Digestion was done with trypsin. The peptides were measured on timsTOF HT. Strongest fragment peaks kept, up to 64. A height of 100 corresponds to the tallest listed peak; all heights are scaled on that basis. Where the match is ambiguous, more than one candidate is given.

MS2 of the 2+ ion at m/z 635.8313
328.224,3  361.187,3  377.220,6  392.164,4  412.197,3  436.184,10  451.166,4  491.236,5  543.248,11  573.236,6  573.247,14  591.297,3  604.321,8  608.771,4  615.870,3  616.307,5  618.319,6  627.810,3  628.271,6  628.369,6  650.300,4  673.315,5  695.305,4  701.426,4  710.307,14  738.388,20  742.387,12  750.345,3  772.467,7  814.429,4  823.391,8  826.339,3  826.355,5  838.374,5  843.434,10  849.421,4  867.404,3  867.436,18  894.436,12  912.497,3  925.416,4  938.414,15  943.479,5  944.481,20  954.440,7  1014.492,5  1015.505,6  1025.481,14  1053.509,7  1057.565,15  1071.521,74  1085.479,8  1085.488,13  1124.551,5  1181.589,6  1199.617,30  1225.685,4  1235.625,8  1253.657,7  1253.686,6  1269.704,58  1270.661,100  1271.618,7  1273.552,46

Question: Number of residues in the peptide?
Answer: Peptide length = 11 residues.

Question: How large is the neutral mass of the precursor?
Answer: The calculation (m/z − 1.00728) × 2 returns 1269.648 Da.

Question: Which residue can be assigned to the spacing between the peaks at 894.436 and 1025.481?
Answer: Between the peaks lies a gap of 131.045, matching methionine (M), for which the residue mass is 131.040.

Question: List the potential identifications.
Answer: AKGFETPYMVK (0.99)

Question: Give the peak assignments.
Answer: 361.19 = y6-NH3(2+); 377.22 = y3; 392.16 = int. PYM; 491.24 = int. PYMV; 591.30 = y10-H2O(2+); 616.31 = b6-H2O; 738.39 = y6; 849.42 = y7-H2O; 867.44 = y7; 894.44 = b8; 1014.49 = y8; 1025.48 = b9; 1053.51 = y9-H2O; 1071.52 = y9; 1124.55 = b10; 1181.59 = y10-H2O; 1199.62 = y10; 1270.66 = prec

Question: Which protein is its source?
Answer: S9 family peptidase (D1632_12775, A0A3M7L6X9), residues 628 to 638 (not unique: other genes encoding it, 1).

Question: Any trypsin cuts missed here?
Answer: 1 skipped, after K2.

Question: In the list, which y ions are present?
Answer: y3, y6, y7, y8, y9 and y10.

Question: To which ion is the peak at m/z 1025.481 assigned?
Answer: Ion b9 is the peak at m/z 1025.481: the first 9 residues (AKGFETPYM), charge 1+.